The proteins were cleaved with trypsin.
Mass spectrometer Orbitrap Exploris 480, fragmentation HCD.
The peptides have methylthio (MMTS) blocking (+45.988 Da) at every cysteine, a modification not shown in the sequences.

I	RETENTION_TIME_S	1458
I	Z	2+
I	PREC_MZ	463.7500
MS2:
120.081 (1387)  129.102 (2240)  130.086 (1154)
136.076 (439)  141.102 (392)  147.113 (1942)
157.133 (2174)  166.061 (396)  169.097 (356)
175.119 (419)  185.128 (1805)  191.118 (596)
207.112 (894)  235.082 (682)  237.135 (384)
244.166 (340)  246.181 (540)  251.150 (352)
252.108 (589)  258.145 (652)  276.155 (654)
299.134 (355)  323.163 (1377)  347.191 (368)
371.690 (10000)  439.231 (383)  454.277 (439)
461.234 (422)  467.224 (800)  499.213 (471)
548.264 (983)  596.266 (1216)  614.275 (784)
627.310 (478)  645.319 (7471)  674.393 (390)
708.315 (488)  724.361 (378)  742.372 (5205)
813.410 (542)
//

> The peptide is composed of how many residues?
9 residues in total.

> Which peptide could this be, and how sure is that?
IAPPSNAEK - 99%

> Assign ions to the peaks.
y1-18: 129.102
y1-17: 130.086
internal-AP-28: 141.102
y1: 147.113
a2: 157.133
internal-AP: 169.097
b2: 185.128
y2-18: 258.145
y2: 276.155
internal-PSN: 299.134
y6^2: 323.163
y3: 347.191
y7^2: 371.690
y4: 461.234
internal-PPSNA: 467.224
internal-PSNAE: 499.213
y5: 548.264
internal-PPSNAE: 596.266
y6-18: 627.310
y6: 645.319
y7-18: 724.361
y7: 742.372
y8: 813.410

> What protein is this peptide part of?
Protein NEOXANTHIN-DEFICIENT 1 (Mp_1g14820, A0AAF6AQ93), residues 230 to 238.

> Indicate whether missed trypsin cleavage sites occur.
Missed cleavages: none.